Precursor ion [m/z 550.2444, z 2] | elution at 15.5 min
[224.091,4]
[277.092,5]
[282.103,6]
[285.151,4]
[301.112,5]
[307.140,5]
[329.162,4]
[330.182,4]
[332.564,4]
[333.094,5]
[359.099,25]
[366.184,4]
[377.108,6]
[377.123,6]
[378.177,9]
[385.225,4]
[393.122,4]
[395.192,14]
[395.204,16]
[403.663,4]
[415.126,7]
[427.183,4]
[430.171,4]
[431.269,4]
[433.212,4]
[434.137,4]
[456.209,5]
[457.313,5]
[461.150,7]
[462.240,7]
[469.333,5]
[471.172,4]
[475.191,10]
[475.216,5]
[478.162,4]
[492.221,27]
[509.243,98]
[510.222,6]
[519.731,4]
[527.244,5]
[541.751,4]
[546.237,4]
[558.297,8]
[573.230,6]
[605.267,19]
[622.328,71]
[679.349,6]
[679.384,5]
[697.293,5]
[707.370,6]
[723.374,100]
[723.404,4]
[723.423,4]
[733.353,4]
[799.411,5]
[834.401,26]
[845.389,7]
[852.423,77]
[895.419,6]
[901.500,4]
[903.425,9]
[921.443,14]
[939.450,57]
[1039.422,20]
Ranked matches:
#1 C[+57.0215]SETINYGR (prob. 75%)
#2 C[+57.0215]SETLNYGR (prob. 20%)
Mass alone cannot separate the I and L versions.
Measured neutral mass: 1098.474 Da
Peak assignments for the first candidate: y6 at 723.374 | y4 at 509.243 | y7 at 852.423 | y5 at 622.328 | y8 at 939.450 | y4-NH3 at 492.221 | y7-H2O at 834.401 | b3-H2O at 359.099 | y3 at 395.204 | y8-H2O at 921.443 | y3-NH3 at 378.177 | b3 at 377.108 | b5-H2O at 573.230 | b4 at 478.162

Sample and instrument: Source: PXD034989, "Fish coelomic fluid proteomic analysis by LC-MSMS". Peptides were produced with trypsin as the protease. Recorded on timsTOF Pro.